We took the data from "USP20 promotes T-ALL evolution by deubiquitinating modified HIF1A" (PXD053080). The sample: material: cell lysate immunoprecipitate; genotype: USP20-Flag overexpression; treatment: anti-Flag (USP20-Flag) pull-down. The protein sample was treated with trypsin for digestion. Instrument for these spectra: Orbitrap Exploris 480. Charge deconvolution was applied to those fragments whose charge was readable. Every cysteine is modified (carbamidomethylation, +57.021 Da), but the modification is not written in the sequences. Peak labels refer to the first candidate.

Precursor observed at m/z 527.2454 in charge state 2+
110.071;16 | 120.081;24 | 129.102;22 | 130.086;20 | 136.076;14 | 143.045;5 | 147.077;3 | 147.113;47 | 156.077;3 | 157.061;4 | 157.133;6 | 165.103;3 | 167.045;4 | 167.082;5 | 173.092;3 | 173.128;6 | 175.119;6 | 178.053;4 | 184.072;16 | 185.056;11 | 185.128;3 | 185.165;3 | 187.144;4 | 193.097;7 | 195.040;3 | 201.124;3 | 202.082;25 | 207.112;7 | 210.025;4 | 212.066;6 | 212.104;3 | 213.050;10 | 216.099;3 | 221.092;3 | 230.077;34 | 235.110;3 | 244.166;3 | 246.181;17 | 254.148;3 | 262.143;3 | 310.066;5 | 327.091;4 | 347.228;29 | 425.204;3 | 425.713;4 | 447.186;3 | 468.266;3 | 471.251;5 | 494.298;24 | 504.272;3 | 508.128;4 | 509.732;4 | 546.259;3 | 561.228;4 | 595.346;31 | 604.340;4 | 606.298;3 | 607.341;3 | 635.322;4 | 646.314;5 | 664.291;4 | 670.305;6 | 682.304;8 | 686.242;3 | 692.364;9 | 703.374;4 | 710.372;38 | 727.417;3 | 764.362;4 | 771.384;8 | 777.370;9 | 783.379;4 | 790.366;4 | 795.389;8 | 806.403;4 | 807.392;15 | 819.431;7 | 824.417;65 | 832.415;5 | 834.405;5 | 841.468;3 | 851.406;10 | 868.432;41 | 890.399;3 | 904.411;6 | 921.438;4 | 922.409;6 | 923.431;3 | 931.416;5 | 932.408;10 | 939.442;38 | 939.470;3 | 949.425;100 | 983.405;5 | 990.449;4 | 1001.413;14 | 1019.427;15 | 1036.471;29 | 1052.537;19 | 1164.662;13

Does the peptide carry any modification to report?
No, none to report.

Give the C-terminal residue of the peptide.
Lysine, K.

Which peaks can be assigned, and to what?
y1 (147.113) | y2 (246.181) | y3 (347.228) | y4 (494.298) | y5 (595.346) | y6 (710.372) | y7 (824.417) | y8 (939.442) | b2 (230.077) | y1-H2O (129.102) | y1-NH3 (130.086) | y6-H2O (692.364) | y7-H2O (806.403) | y7-NH3 (807.392) | y8-H2O (921.438) | y8-NH3 (922.409) | b2-H2O (212.066) | b2-NH3 (213.050) | b3-NH3 (327.091) | a2 (202.082) | TV-CO internal (173.128) | TV internal (201.124) | immonium F (120.081)

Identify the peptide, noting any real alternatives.
NDNDTFTVK
Probability correct: 0.99

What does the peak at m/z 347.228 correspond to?
m/z 347.228 = y3; the last 3 residues (TVK), charge 1+.

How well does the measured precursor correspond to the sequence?
Compared with the calculated m/z (527.2460), the error amounts to -1.1 ppm.

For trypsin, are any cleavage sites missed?
None were missed.

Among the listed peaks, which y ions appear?
y1, y2, y3, y4, y5, y6, y7 and y8.